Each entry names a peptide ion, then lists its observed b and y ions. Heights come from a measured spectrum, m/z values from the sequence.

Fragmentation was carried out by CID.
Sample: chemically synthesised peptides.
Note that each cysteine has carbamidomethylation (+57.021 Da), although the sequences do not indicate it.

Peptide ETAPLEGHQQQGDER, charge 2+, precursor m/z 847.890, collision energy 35
304.162: I = 27.1 <y2>
476.210: I = 5.1 <y4>
527.737: I = 1.7 <y9^2>
592.258: I = 3.4 <y10^2>
604.269: I = 6.8 <y5>
641.314: I = 1.7 <b6>
697.326: I = 100.0 <y12^2>
698.336: I = 3.4 <b7>
732.327: I = 25.4 <y6>
783.369: I = 10.2 <y14^2>
835.394: I = 5.1 <b8>
860.386: I = 11.9 <y7>
963.453: I = 5.1 <b9>
997.445: I = 10.2 <y8>
1054.466: I = 35.6 <y9>
1091.512: I = 6.8 <b10>
1183.509: I = 11.9 <y10>
1219.570: I = 5.1 <b11>
1296.593: I = 1.7 <y11>
1391.619: I = 22.0 <b13>
1393.646: I = 6.8 <y12>
1520.661: I = 3.4 <b14>

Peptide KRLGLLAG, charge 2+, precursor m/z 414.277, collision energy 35
147.076: I = 17.2 <y2>
260.160: I = 6.2 <y3>
284.700: I = 7.8 <b5^2>
285.203: I = 9.4 <b2>
341.242: I = 59.4 <b6^2>
373.245: I = 1.6 <y4>
376.761: I = 100.0 <b7^2>
398.287: I = 9.4 <b3>
455.309: I = 3.1 <b4>
543.350: I = 6.2 <y6>
568.393: I = 17.2 <b5>
681.477: I = 39.1 <b6>
699.451: I = 4.7 <y7>

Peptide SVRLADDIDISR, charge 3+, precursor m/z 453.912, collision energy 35
187.108: I = 2.0 <b2>
228.650: I = 5.0 <b4^2>
245.635: I = 4.0 <y4^2>
262.151: I = 11.0 <y2>
302.177: I = 7.0 <y5^2>
321.682: I = 2.0 <b6^2>
343.209: I = 2.0 <b3>
359.690: I = 2.0 <y6^2>
375.235: I = 20.0 <y3>
379.196: I = 9.0 <b7^2>
417.204: I = 3.0 <y7^2>
435.738: I = 53.0 <b8^2>
490.262: I = 100.0 <y4>
493.251: I = 18.0 <b9^2>
527.330: I = 4.0 <b5>
549.793: I = 4.0 <b10^2>
587.315: I = 10.0 <y10^2>
593.309: I = 1.0 <b11^2>
603.346: I = 4.0 <y5>
642.357: I = 8.0 <b6>
718.373: I = 1.0 <y6>
757.384: I = 25.0 <b7>
870.468: I = 3.0 <b8>
985.495: I = 3.0 <b9>

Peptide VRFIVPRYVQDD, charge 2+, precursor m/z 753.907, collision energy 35
256.177: I = 2.0 <b2>
434.779: I = 3.0 <b7^2>
516.329: I = 3.0 <b4>
565.845: I = 2.0 <b9^2>
615.398: I = 11.0 <b5>
629.875: I = 9.0 <b10^2>
639.262: I = 3.0 <y5>
687.388: I = 100.0 <b11^2>
704.373: I = 2.0 <y11^2>
892.416: I = 10.0 <y7>
991.484: I = 4.0 <y8>
1104.568: I = 3.0 <y9>
1251.637: I = 9.0 <y10>

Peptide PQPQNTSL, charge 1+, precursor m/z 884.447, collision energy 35
434.225: I = 1.0 <y4>
451.230: I = 2.0 <b4>
565.273: I = 3.0 <b5>
659.336: I = 100.0 <y6>
666.321: I = 4.0 <b6>
753.353: I = 4.0 <b7>

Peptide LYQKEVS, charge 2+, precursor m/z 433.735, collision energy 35
205.118: I = 2.0 <y2>
277.155: I = 39.0 <b2>
295.661: I = 2.0 <y5^2>
377.193: I = 7.0 <y6^2>
381.213: I = 28.0 <b6^2>
405.213: I = 8.0 <b3>
462.256: I = 16.0 <y4>
533.308: I = 1.0 <b4>
590.314: I = 100.0 <y5>
662.351: I = 7.0 <b5>
753.378: I = 10.0 <y6>
761.419: I = 37.0 <b6>

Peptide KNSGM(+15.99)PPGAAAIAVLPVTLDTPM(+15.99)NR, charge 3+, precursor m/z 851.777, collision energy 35
499.740: I = 1.0 <b11^2>
533.250: I = 29.0 <y4>
534.234: I = 25.0 <b5>
556.282: I = 4.0 <b12^2>
580.292: I = 28.0 <y10^2>
591.800: I = 20.0 <b13^2>
631.287: I = 1.0 <b6>
634.298: I = 17.0 <y5>
636.834: I = 6.0 <y11^2>
641.335: I = 52.0 <b14^2>
686.369: I = 1.0 <y12^2>
697.877: I = 100.0 <b15^2>
746.403: I = 7.0 <b16^2>
749.325: I = 34.0 <y6>
778.429: I = 1.0 <y14^2>
795.937: I = 14.0 <b17^2>
813.948: I = 1.0 <y15^2>
862.409: I = 14.0 <y7>
884.985: I = 1.0 <y17^2>
903.003: I = 23.0 <b19^2>
960.517: I = 26.0 <b20^2>
962.022: I = 10.0 <y19^2>
963.456: I = 11.0 <y8>
998.472: I = 2.0 <b11>
1011.040: I = 57.0 <b21^2>
1062.525: I = 2.0 <y9>
1111.556: I = 2.0 <b12>
1112.577: I = 1.0 <y22^2>
1133.084: I = 2.0 <b23^2>
1159.578: I = 87.0 <y10>
1182.594: I = 3.0 <b13>
1190.106: I = 2.0 <b24^2>
1213.114: I = 1.0 <y24^2>
1272.662: I = 7.0 <y11>
1281.662: I = 6.0 <b14>
1371.730: I = 3.0 <y12>
1394.746: I = 15.0 <b15>